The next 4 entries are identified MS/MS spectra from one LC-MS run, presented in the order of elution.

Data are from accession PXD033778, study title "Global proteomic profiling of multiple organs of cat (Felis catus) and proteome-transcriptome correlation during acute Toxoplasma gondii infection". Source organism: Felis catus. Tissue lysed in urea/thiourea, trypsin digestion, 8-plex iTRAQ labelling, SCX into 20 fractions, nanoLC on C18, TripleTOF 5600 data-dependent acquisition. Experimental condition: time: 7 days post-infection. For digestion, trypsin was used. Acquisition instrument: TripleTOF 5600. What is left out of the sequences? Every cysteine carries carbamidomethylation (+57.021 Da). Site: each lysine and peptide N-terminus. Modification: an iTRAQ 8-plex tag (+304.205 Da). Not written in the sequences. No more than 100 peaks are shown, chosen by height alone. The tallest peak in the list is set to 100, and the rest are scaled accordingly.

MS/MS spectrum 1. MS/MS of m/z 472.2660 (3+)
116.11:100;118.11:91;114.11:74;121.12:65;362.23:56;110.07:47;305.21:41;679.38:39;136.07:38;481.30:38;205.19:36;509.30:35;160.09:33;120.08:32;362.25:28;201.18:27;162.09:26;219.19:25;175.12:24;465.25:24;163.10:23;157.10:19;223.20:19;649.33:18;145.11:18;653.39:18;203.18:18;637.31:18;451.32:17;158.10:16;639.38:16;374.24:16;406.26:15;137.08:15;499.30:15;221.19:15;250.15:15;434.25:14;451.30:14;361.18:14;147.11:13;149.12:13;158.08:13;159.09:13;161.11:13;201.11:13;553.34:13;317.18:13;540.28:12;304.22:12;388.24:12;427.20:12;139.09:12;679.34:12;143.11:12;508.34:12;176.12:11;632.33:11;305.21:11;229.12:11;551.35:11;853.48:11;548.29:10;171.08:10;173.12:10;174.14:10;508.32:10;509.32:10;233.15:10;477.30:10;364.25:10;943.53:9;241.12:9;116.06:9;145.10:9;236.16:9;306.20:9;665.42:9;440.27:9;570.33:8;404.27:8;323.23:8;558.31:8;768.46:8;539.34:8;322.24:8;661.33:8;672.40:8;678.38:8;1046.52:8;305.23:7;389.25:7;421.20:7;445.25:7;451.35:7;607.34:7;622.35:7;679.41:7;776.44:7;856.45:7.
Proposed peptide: CPSIILHDR
Assignment confidence: very likely, 90%
Calculated monoisotopic mass: 1413.7705 Da; Bonds covered: 6 of 8; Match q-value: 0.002; Protein: Prenylcysteine oxidase 1 (PCYOX1, A0ABI7X930); Location: 494-502
Interpreted peaks: {"175.12": "y1", "427.20": "y3", "540.28": "y4", "853.48": "y7", "465.25": "b1", "649.33": "b3", "110.07": "imm(H)", "114.11": "tag reporter", "116.11": "tag reporter", "118.11": "tag reporter", "121.12": "tag reporter"}

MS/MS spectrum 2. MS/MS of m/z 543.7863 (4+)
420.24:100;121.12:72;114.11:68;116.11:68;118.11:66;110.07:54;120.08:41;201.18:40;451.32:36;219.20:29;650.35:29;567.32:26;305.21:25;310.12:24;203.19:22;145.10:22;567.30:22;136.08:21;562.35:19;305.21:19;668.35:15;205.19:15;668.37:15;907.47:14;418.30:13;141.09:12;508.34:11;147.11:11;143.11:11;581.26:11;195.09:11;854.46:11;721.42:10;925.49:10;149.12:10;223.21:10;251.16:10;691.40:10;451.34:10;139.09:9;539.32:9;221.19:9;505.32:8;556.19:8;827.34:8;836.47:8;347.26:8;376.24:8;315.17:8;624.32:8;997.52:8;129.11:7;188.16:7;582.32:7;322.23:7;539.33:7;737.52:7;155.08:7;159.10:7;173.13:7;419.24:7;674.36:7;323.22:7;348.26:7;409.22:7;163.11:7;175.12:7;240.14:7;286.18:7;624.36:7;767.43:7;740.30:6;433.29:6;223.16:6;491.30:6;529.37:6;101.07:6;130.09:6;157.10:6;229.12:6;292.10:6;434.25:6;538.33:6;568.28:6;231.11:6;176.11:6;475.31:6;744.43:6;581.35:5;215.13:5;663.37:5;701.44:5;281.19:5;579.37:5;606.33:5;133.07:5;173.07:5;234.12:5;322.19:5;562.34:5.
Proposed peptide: DFTVSALHGDMDQK
Assignment confidence: near certain, 99%
Calculated monoisotopic mass: 2171.1142 Da; Bonds covered: 9 of 13; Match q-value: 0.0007; Protein: RNA helicase (EIF4A2, A0ABI7ZCN2); Location: 324-337
Interpreted peaks: {"451.32": "y1", "579.37": "y2", "624.32": "y8²⁺", "420.24": "b1", "567.32": "b2", "668.35": "b3", "767.43": "b4", "854.46": "b5", "925.49": "b6", "674.36": "b10²⁺", "562.35": "y2-NH3", "650.35": "b3-H2O", "907.47": "b6-H2O", "539.32": "a2", "322.19": "internal ALH", "409.22": "internal SALH", "101.07": "imm(Q)", "110.07": "imm(H)", "305.21": "cleaved tag", "114.11": "tag reporter", "116.11": "tag reporter", "118.11": "tag reporter", "121.12": "tag reporter"}

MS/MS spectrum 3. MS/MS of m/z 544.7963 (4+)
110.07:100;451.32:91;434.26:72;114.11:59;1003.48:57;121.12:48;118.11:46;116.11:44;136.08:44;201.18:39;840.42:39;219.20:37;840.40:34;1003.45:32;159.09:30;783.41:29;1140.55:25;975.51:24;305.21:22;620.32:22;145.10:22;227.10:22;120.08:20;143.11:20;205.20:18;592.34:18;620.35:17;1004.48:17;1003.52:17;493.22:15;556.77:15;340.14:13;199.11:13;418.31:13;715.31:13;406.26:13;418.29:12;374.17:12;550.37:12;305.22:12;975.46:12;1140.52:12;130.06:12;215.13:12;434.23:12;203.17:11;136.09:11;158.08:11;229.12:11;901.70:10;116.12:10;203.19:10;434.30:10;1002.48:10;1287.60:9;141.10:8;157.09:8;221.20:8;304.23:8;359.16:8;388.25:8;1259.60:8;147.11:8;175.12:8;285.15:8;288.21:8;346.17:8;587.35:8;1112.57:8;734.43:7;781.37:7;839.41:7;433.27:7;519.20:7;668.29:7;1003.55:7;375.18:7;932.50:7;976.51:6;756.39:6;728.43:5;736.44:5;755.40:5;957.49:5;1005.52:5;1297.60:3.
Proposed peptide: EWYGYHFPELVK
Assignment confidence: near certain, 99%
Calculated monoisotopic mass: 2175.1614 Da; Bonds covered: 7 of 11; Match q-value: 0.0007; Protein: Nucleolar protein 56 (NOP56, A0ABI7Z0S6); Location: 191-202
Interpreted peaks: {"451.32": "y1", "587.35": "y7²⁺", "434.26": "b1", "783.41": "b3", "840.42": "b4", "1003.48": "b5", "1140.55": "b6", "1287.60": "b7", "434.30": "y1-NH3", "388.25": "y4-NH3²⁺", "406.26": "a1", "592.34": "a2", "755.40": "a3", "199.11": "internal PE-CO", "227.10": "internal PE", "374.17": "internal FPE", "110.07": "imm(H)", "136.08": "imm(Y)", "159.09": "imm(W)", "114.11": "tag reporter", "116.11": "tag reporter", "118.11": "tag reporter", "121.12": "tag reporter", "375.18": "internal FPE 13C", "1004.48": "b5 13C"}

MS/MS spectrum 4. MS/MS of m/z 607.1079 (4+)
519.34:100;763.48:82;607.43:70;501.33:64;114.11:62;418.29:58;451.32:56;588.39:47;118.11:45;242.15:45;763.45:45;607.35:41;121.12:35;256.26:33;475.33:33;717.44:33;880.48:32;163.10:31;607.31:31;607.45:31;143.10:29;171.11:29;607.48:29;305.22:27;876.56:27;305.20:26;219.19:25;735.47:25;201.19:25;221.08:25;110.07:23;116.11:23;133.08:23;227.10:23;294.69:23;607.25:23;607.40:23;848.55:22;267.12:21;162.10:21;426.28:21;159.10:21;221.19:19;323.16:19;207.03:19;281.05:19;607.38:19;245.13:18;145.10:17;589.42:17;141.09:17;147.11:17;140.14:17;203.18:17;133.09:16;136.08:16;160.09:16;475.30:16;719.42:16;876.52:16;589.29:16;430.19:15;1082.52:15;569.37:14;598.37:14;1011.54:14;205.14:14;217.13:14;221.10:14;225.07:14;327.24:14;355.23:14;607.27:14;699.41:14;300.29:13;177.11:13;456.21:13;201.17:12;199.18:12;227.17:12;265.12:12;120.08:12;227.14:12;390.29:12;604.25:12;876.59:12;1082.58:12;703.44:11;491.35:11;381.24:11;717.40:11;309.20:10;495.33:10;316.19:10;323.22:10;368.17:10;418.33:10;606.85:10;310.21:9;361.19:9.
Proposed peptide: LTPFILGALIAMYEHK
Assignment confidence: near certain, 99%
Calculated monoisotopic mass: 2424.4064 Da; Bonds covered: 8 of 15; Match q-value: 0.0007; Protein: Glucose-6-phosphate isomerase (GPI, A0ABI7XMM7); Location: 562-577
Interpreted peaks: {"451.32": "y1", "588.39": "y2", "294.69": "y2²⁺", "880.48": "y4", "1082.58": "y6", "418.29": "b1", "519.34": "b2", "763.48": "b4", "876.56": "b5", "699.41": "y3-H2O", "501.33": "b2-H2O", "491.35": "a2", "735.47": "a4", "848.55": "a5", "355.23": "internal ILGA", "110.07": "imm(H)", "114.11": "tag reporter", "116.11": "tag reporter", "118.11": "tag reporter", "121.12": "tag reporter"}